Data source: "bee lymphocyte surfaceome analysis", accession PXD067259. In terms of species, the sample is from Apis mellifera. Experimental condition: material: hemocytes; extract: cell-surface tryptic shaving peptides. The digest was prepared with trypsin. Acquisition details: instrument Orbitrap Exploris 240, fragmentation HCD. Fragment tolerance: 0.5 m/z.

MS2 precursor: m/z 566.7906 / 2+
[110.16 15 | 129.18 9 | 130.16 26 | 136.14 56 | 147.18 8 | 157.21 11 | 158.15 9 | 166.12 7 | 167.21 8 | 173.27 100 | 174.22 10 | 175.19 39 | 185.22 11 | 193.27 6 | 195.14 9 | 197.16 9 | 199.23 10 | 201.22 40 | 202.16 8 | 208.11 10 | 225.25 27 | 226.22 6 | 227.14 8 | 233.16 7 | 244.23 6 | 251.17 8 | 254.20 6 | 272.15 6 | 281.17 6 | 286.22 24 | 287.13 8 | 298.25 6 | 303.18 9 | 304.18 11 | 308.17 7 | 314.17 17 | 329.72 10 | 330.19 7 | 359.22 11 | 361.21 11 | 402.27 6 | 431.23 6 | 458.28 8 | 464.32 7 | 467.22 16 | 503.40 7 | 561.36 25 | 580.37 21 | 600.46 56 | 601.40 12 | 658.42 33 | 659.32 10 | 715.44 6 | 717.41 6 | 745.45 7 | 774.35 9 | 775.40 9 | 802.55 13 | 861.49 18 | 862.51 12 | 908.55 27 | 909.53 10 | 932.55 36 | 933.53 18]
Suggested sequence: SLASGHLYER (confidence 99%)
Modifications: none | Error: -0.6 ppm | Intensity explained: 48% | From protein: UDP-glucose:glycoprotein glucosyltransferase isoform X1 (LOC412198, A0A7M7ISX2) | Protein positions: 1269-1278 | Specificity: one end was not made by the enzyme | Residues the ladder does not order: S1-L2
Matched peaks: {"imm H": 110.16, "imm Y": 136.14, "y1-H2O": 157.21, "a2": 173.27, "y1": 175.19, "b2": 201.22, "a3": 244.23, "b3-H2O": 254.20, "b3": 272.15, "y2-H2O": 286.22, "y2": 304.18, "b4": 359.22, "y7(2+)": 431.23, "y3": 467.22, "y4": 580.37, "y5": 717.41, "y6": 774.35, "y7": 861.49, "y7 13C": 862.51, "y8": 932.55, "y8 13C": 933.53}